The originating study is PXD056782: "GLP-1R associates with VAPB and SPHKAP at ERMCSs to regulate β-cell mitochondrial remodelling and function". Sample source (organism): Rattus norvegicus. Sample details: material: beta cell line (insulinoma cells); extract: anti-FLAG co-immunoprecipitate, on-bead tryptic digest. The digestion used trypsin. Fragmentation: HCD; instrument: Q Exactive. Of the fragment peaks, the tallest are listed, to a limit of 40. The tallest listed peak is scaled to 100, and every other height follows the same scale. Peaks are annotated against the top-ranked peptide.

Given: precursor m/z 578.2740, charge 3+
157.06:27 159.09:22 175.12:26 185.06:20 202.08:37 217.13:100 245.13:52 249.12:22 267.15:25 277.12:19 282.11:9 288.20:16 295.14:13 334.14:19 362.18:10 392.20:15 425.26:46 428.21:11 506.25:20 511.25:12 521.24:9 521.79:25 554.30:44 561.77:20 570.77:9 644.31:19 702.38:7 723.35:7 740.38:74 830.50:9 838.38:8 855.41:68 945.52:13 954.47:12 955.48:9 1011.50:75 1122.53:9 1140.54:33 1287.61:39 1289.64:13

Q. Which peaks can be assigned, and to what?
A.
159.09	W immonium
175.12	y1
185.06	b2-NH3
202.08	b2
217.13	internal PF-CO
245.13	internal PF
249.12	internal FE-CO
267.15	internal FF-CO
277.12	internal FE
282.11	b3-NH3
288.20	y2
295.14	internal FF
334.14	internal FEG
362.18	y5-NH3(2+)
392.20	internal PFF
425.26	y3
428.21	y6(2+)
506.25	y8(2+)
511.25	y12(3+)
521.24	internal PFFE
554.30	y4
561.77	y9-H2O(2+)
570.77	y9(2+)
644.31	y10(2+)
723.35	y5-NH3
740.38	y5
838.38	y6-NH3
855.41	y6
954.47	y7
1011.50	y8
1122.53	y9-H2O
1140.54	y9
1287.61	y10

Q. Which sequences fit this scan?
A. SNPFFEGVDWEHIR
Confidence: almost certain, 99%
Also possible: none